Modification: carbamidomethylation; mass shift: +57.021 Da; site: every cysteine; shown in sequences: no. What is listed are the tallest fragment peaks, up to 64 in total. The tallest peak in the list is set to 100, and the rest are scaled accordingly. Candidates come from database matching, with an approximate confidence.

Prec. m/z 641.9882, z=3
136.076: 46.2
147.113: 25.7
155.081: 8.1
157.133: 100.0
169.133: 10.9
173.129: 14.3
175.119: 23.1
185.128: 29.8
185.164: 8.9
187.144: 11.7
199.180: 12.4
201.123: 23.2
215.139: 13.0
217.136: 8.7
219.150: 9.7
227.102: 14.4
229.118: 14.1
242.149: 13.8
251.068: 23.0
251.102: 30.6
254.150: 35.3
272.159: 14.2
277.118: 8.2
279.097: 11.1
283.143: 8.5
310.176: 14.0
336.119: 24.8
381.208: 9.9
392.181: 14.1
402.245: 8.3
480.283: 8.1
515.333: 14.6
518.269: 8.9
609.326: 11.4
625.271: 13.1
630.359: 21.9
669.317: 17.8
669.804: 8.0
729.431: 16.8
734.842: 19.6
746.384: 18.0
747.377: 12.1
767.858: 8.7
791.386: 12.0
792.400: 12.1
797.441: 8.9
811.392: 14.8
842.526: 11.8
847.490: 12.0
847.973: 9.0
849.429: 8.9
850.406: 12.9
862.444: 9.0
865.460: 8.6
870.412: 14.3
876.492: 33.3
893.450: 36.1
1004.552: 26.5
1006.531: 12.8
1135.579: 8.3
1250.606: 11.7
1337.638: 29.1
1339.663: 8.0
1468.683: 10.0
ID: AIGTLMSDEIFHEVAYK (0.99)
Modifications: none
Formula: C87H134N20O27S
Precursor error: -1.1 ppm
Matched intensity: 52%
Neutral mass: 1922.943 Da
Fragment matches: 147.11 y1; 310.18 y2; 381.21 y3; 480.28 y4; 609.33 y5; 746.38 y6; 893.45 y7; 1006.53 y8; 1135.58 y9; 1250.61 y10; 1337.64 y11; 669.32 y11++; 1468.68 y12; 734.84 y12++; 791.39 y13++; 870.41 y15++; 185.13 b2; 242.15 b3; 157.13 a2; 187.14 internal-TL-CO; 201.12 internal-EV-CO; 215.14 internal-TL; 229.12 internal-EV; 254.15 internal-IGT-H2O; 272.16 internal-IGT; 136.08 imm. Y

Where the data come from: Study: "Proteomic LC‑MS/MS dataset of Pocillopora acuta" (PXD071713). Sample from Pocillopora acuta. Recorded for this sample: material: whole larvae (pool of 10); time: planula larva. The protein sample was treated with trypsin for digestion. These are HCD spectra acquired on Q Exactive HF.